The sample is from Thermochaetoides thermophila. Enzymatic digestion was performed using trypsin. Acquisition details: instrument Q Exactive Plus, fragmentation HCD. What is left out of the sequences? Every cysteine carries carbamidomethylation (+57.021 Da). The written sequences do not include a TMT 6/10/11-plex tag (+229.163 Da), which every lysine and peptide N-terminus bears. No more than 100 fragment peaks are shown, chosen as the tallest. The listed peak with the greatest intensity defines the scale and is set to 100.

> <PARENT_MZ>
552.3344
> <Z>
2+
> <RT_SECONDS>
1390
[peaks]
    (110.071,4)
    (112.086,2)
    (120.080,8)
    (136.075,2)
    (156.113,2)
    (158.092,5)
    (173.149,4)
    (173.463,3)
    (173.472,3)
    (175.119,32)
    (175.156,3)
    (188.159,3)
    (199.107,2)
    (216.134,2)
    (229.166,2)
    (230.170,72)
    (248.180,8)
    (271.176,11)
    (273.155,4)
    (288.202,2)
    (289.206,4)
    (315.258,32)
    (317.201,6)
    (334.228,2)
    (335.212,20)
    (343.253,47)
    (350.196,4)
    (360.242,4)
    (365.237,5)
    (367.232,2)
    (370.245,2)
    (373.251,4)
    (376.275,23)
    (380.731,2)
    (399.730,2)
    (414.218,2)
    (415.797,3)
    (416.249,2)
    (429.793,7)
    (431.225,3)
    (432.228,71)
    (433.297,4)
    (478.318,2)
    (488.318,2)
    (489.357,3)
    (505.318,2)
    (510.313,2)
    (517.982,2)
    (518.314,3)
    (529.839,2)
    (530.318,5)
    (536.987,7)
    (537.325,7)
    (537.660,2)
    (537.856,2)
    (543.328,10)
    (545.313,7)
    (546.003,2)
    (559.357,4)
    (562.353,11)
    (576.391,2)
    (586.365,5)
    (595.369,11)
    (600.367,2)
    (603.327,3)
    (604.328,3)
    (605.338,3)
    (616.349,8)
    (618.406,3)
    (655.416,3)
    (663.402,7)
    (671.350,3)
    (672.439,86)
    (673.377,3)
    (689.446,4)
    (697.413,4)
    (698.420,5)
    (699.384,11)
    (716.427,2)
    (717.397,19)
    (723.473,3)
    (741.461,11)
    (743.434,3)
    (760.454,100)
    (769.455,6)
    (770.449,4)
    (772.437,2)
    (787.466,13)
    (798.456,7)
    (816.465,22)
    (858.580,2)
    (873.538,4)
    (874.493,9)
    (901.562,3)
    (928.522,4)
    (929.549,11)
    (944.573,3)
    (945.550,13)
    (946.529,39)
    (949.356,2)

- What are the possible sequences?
  SN(deam)LATVLR
Assignment confidence: 0.99

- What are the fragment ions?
  y1 (175.119), y2 (288.202), y4 (488.318), y5 (559.357), y6 (672.439), y7 (787.466), b1 (317.201), b2 (432.228), b3 (545.313), b4 (616.349), b5 (717.397), b6 (816.465), b7 (929.549), y1-NH3 (158.092), y2-NH3 (271.176), y3-NH3 (370.245), y6-NH3 (655.416), y7-H2O (769.455), b2-H2O (414.218), b5-H2O (699.384), b6-H2O (798.456), a1 (289.206), precursor-H2O++ (543.328), Imm-R-NH3 (112.086), whole tag (230.170)